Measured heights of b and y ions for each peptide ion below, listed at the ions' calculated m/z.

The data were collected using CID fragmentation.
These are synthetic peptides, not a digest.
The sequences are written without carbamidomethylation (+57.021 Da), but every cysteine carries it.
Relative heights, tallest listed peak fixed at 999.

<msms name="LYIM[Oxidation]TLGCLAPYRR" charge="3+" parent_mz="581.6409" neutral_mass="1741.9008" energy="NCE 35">
<mzs>277.155 390.239 468.248 496.758 537.274 553.300 603.824 677.342 733.884 751.406 815.416</mzs>
<intensities>140 20 20 80 20 60 170 330 999 20 100</intensities>
<annotation>"b2" "b3" "y7^2" "y8^2" "b4" "y9^2" "y10^2" "y11^2" "y12^2" "b6" "y13^2"</annotation>
</msms>

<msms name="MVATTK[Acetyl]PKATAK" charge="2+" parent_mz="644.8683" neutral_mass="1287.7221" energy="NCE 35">
<mzs>218.150 231.116 302.153 319.198 386.207 390.235 393.248 403.201 443.771 485.773 494.295 504.249 518.330 529.814 536.297 571.816 579.348 615.382 674.354 771.407 785.488 886.536 899.502 970.539 987.583 1058.620 1071.587 1142.624 1157.689</mzs>
<intensities>20 100 90 50 20 60 20 90 60 80 310 60 30 999 40 80 160 639 70 10 280 350 10 60 280 350 60 150 20</intensities>
<annotation>"y2" "b2" "b3" "y3" "b7^2" "y4" "y7^2" "b4" "y8^2" "b9^2" "y9^2" "b5" "y5" "y10^2" "b10^2" "b11^2" "y11^2" "y6" "b6" "b7" "y7" "y8" "b8" "b9" "y9" "y10" "b10" "b11" "y11"</annotation>
</msms>

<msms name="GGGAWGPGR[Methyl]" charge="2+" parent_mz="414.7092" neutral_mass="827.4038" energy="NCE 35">
<mzs>172.072 189.135 243.109 293.658 329.177 343.209 357.688 386.198 400.230 429.188 486.210 586.310 640.284 657.347</mzs>
<intensities>70 20 330 30 50 250 110 20 999 649 170 749 20 20</intensities>
<annotation>"b3" "y1" "b4" "y5^2" "y6^2" "y3" "y7^2" "y8^2" "y4" "b5" "b6" "y5" "b8" "y6"</annotation>
</msms>

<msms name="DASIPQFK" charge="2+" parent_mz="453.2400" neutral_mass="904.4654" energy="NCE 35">
<mzs>187.071 274.103 294.181 360.208 387.187 422.240 519.293 612.299 632.377 719.409 759.367</mzs>
<intensities>170 110 20 40 270 10 999 10 150 589 30</intensities>
<annotation>"b2" "b3" "y2" "y6^2" "b4" "y3" "y4" "b6" "y5" "y6" "b7"</annotation>
</msms>

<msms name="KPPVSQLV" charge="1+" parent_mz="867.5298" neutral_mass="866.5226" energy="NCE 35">
<mzs>422.276 446.261 509.308 637.367 642.382 739.435 750.451</mzs>
<intensities>80 20 140 120 250 999 579</intensities>
<annotation>"b4" "y4" "b5" "b6" "y6" "y7" "b7"</annotation>
</msms>

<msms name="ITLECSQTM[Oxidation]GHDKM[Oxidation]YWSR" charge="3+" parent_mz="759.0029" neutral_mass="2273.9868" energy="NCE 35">
<mzs>262.151 443.716 448.230 457.266 501.229 598.269 611.294 617.296 637.779 671.787 695.292 704.328 786.340 829.856 832.387 886.424 909.871 914.389 933.435 974.393 1001.451 1007.429 1030.935 1050.945 1081.459 1274.550 1342.567 1389.577</mzs>
<intensities>33 115 49 65 49 115 49 65 49 147 655 131 65 147 49 49 672 49 115 672 49 16 999 65 262 49 33 49</intensities>
<annotation>"y2" "y6^2" "y3" "b4" "y7^2" "y9^2" "y4" "b5" "b11^2" "y10^2" "b12^2" "b6" "y12^2" "y13^2" "b7" "y6" "y14^2" "b15^2" "b8" "y15^2" "y7" "b16^2" "y16^2" "b17^2" "y17^2" "b11" "y10" "b12"</annotation>
</msms>